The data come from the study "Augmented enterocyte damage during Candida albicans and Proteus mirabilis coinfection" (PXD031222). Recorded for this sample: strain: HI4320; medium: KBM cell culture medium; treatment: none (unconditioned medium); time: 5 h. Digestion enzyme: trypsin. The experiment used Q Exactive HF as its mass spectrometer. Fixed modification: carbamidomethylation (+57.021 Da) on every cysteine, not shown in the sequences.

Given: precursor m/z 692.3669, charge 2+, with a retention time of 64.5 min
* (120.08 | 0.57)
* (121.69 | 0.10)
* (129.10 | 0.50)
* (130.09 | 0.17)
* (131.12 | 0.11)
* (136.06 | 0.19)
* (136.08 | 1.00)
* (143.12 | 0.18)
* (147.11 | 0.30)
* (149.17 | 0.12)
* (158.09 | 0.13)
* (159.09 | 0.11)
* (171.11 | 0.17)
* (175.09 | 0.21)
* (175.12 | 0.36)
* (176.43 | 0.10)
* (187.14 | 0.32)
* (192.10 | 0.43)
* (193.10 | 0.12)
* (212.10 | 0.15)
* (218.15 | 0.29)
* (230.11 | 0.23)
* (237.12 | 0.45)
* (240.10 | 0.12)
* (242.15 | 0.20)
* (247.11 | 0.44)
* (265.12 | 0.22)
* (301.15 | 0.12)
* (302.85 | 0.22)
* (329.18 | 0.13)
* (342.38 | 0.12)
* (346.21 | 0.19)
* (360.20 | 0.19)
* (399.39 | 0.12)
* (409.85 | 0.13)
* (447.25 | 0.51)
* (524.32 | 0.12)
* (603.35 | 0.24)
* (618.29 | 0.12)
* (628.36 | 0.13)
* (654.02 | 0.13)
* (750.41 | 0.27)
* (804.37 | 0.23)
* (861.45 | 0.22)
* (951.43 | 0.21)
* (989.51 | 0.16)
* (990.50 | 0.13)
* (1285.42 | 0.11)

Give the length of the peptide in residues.
Length: 12 residues.

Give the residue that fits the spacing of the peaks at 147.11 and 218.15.
For a gap of 71.04, the match is alanine (A), with residue mass 71.04.

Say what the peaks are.
147.11: y1 +K | 218.15: y2 +A | 346.21: y3 +Q | 447.25: y4 +T | 603.35: y6 +GV | 750.41: y7 +F | 265.12: b2 +YT | 129.10: y1-H2O | 130.09: y1-NH3 | 329.18: y3-NH3 | 861.45: y8-NH3 | 989.51: y9-NH3 | 247.11: b2-H2O | 360.20: b3-H2O | 237.12: a2 | 212.10: int TQ-H2O | 230.11: int TQ | 242.15: int IQ | 301.15: int TQA | 120.08: imm. F | 136.08: imm. Y

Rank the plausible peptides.
YTIQQFGVTQAK
How sure: very strong, 99%

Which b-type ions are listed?
b2.

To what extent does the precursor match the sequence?
The calculated m/z comes out at 692.3670, for an error of -0.1 ppm.

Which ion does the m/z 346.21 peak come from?
Ion: y3. m/z: 346.21. Corresponds to the last 3 residues (QAK), charge 1+.